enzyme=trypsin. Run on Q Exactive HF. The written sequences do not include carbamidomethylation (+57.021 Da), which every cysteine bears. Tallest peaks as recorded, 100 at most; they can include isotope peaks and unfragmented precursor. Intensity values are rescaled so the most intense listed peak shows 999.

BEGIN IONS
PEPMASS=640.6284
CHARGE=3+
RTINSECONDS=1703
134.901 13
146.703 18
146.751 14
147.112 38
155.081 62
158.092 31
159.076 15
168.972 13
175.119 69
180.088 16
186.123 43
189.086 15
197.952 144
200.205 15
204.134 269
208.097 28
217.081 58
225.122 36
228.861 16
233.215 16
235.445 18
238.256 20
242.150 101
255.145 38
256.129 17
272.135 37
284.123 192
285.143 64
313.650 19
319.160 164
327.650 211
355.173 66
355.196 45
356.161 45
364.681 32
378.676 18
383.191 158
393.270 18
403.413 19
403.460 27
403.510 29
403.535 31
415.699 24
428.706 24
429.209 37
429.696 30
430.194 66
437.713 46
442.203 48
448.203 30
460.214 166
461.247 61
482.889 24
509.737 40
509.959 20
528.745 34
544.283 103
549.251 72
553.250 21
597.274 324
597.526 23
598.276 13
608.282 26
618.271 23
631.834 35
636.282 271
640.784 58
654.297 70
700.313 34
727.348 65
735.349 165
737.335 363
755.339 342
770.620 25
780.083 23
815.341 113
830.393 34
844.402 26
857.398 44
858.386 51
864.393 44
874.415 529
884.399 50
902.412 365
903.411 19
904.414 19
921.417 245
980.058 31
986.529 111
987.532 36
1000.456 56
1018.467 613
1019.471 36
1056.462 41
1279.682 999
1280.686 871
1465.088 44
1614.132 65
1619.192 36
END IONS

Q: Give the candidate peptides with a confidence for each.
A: RDSTHGTFPGEVSTEN[Deamidated]GK (confident, 99%)

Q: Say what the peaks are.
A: 1018.467 is y10; 874.415 is a8; 902.412 is b8; 737.335 is b7-H2O; 755.339 is b7; 597.274 is b5; 636.282 is y6; 204.134 is y2; 921.417 is y9; 327.650 is b6²⁺; 284.123 is internal PGE; 460.214 is b4; 735.349 is y7; 319.160 is y3; 383.191 is internal PGEV; 549.251 is y5; 654.297 is b6; 430.194 is y4-H2O; 727.348 is a7; 155.081 is internal PG; 1000.456 is y10-H2O; 884.399 is b8-H2O; 442.203 is b4-H2O; 864.393 is y8; 186.123 is y2-H2O; 509.737 is y10²⁺; 147.112 is y1; 272.135 is b2; 1019.471 is y10+i; 528.745 is b10²⁺; 448.203 is y4; 618.271 is y6-H2O; 903.411 is b8+i; 904.414 is b8+2i; 180.088 is b3²⁺; 159.076 is internal GT; 189.086 is internal ST; 598.276 is b5+i

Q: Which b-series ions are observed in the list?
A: b2, b3, b4, b5, b6, b7, b8 and b10.

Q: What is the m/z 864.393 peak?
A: Peak m/z 864.393 -> y8: the last 8 residues (EVSTENGK), charge 1+.

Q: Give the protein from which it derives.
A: Glyceraldehyde-3-phosphate dehydrogenase (P20287), residues 49 to 66 (not unique: other genes encoding it, 1).